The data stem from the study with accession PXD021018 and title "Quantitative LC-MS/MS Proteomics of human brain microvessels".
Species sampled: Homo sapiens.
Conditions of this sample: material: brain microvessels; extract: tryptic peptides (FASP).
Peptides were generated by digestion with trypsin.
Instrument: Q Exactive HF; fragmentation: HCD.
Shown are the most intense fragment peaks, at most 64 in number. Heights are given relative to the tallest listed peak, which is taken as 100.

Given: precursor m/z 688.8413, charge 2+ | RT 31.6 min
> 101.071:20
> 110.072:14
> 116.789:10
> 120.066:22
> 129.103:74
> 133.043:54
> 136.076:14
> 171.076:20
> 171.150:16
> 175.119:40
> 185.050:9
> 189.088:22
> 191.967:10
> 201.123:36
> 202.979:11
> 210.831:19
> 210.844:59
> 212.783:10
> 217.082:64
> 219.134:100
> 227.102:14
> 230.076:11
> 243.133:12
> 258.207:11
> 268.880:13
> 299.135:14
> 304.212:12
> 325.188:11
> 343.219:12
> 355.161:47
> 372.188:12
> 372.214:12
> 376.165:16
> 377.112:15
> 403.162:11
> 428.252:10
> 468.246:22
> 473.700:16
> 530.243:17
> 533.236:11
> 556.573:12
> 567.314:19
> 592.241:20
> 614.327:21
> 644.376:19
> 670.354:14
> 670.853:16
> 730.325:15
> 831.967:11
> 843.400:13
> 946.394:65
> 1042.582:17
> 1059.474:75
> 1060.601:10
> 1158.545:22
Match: SEC(cam)SKPEQLVVT, very strong
PTMs: carbamidomethylation on C3; Calculated monoisotopic mass: 1375.6653 Da; Precursor error: +2.0 ppm; Bonds covered: 7 of 11; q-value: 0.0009; Protein match: Solute carrier family 25 member 3 (SLC25A3, Q00325); Protein's organism: Homo sapiens; Peptide ends: one end was not made by the enzyme; Stretches of unproven order: S1-E2, S4-K5, P6-Q8
Peak assignments: y1 at 120.066, y2 at 219.134, b2 at 217.082, b3 at 377.112, b5 at 592.241, b8 at 946.394, b8++ at 473.700, b9 at 1059.474, b9++ at 530.243, b10 at 1158.545, y2-H2O at 201.123, a2 at 189.088, int(PEQ) at 355.161, int(C(cam)SK) at 376.165, int(PEQL) at 468.246, int(PEQLV) at 567.314, Imm-Q at 101.071, Imm-C(cam) at 133.043